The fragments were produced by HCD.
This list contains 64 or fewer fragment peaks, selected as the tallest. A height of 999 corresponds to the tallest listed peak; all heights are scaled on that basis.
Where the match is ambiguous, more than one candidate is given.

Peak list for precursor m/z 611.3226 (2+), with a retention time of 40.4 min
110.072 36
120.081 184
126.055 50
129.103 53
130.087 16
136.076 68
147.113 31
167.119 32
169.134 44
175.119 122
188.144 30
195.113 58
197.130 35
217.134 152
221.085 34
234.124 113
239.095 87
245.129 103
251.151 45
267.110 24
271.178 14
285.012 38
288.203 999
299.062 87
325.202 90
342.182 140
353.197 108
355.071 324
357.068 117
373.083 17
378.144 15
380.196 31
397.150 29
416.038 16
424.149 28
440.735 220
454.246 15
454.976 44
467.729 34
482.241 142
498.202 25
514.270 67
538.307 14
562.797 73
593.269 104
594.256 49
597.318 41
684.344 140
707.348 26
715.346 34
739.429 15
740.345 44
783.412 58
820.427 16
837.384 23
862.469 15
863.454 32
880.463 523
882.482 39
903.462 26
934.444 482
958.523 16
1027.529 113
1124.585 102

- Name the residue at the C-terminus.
  R (arginine).

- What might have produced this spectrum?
  PPFPVSGHDIR, 0.99

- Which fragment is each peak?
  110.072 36 H immonium
120.081 184 F immonium
126.055 50 ?
129.103 53 ?
130.087 16 ?
136.076 68 ?
147.113 31 ?
167.119 32 a2
169.134 44 PV-CO internal
175.119 122 y1
188.144 30 ?
195.113 58 b2
197.130 35 PV internal
217.134 152 PF-CO internal
221.085 34 ?
234.124 113 ?
239.095 87 ?
245.129 103 PF internal
251.151 45 ?
267.110 24 ?
271.178 14 y2-NH3
285.012 38 ?
288.203 999 y2
299.062 87 ?
325.202 90 ?
342.182 140 b3
353.197 108 ?
355.071 324 ?
357.068 117 ?
373.083 17 ?
378.144 15 ?
380.196 31 ?
397.150 29 SGHD internal
416.038 16 ?
424.149 28 ?
440.735 220 y8 2+
454.246 15 ?
454.976 44 ?
467.729 34 b9 2+
482.241 142 ?
498.202 25 ?
514.270 67 y9 2+
538.307 14 b5
562.797 73 y10 2+
593.269 104 PVSGHD internal
594.256 49 ?
597.318 41 ?
684.344 140 y6
707.348 26 ?
715.346 34 ?
739.429 15 ?
740.345 44 ?
783.412 58 y7
820.427 16 ?
837.384 23 ?
862.469 15 ?
863.454 32 ?
880.463 523 y8
882.482 39 ?
903.462 26 ?
934.444 482 b9
958.523 16 ?
1027.529 113 y9
1124.585 102 y10

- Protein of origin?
  CCA tRNA nucleotidyltransferase 1, mitochondrial (TRNT1, Q96Q11), residues 384 to 394.

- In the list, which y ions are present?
  y1, y2, y6, y7, y8, y9 and y10.